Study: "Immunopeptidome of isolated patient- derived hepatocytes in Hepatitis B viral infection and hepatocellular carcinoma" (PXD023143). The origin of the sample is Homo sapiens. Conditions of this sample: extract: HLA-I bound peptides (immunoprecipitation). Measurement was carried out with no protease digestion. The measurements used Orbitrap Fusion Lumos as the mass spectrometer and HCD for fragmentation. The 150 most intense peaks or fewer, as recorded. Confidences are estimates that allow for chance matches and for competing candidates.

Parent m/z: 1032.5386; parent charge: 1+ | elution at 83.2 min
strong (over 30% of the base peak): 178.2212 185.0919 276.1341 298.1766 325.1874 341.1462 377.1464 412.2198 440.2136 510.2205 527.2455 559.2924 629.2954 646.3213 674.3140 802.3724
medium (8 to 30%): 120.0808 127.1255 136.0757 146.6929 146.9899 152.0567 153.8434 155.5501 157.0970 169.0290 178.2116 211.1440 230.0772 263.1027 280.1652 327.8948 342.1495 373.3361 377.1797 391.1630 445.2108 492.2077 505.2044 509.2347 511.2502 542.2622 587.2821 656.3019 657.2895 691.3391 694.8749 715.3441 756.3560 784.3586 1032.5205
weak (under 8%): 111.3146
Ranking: {"SPLNDFQVL": "99%"}
Modified residues: none | Calculated monoisotopic mass: 1031.5288 Da | Precursor mass error: +2.5 ppm | Explained intensity: 58% | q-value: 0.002 | From protein: Hepatocyte growth factor-like protein (MST1, P26927) | Residues: 21-29 | Organism: Homo sapiens | Neutral mass: 1031.531 Da | Order taken from the database: S1-P2, V8-L9
Identified fragments:
mz,ion
185.09,b2
298.18,b3
412.22,b4
527.25,b5
674.31,b6
802.37,b7
509.23,b5-18
510.22,b5-17
656.30,b6-18
657.29,b6-17
784.36,b7-18
157.10,a2
646.32,a6
325.19,internal PLN
377.15,internal NDF
391.16,internal DFQ
440.21,internal PLND
505.20,internal NDFQ
587.28,internal PLNDF
715.34,internal PLNDFQ
120.08,immonium F